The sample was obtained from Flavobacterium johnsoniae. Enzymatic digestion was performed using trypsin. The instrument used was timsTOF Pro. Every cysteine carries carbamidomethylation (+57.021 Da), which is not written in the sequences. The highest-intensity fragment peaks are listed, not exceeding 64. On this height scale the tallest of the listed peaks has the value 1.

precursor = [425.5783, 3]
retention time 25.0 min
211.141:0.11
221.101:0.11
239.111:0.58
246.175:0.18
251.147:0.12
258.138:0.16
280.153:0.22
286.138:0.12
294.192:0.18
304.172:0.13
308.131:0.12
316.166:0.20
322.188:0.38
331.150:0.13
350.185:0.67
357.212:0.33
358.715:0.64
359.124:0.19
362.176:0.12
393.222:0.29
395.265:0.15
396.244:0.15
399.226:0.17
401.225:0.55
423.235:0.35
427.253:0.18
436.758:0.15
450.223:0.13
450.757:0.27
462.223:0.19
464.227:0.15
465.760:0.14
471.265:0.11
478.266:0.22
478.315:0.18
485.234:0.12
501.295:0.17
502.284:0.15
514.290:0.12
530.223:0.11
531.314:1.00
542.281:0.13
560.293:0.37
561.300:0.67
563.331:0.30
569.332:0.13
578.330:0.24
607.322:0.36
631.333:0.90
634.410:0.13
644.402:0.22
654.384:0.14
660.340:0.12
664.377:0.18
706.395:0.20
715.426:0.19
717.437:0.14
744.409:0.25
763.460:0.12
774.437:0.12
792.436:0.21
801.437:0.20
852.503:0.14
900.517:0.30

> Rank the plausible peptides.
THLAHAIGVEVK
Reliability: confident

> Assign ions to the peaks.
[(221.101, "b2-H2O"), (239.111, "b2"), (286.138, "int(GVE)"), (316.166, "b6++"), (322.188, "int(HLA)"), (357.212, "y3-H2O"), (393.222, "int(LAHA)"), (399.226, "int(IGVE)"), (401.225, "b8++"), (423.235, "b4"), (450.757, "b9++"), (514.290, "y5-NH3"), (531.314, "y5"), (542.281, "b5-H2O"), (560.293, "b5"), (578.330, "y11-H2O++"), (631.333, "b6"), (644.402, "y6"), (715.426, "y7"), (744.409, "b7"), (801.437, "b8"), (852.503, "y8"), (900.517, "b9")]

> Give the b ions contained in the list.
b2, b4, b5, b6, b7, b8 and b9.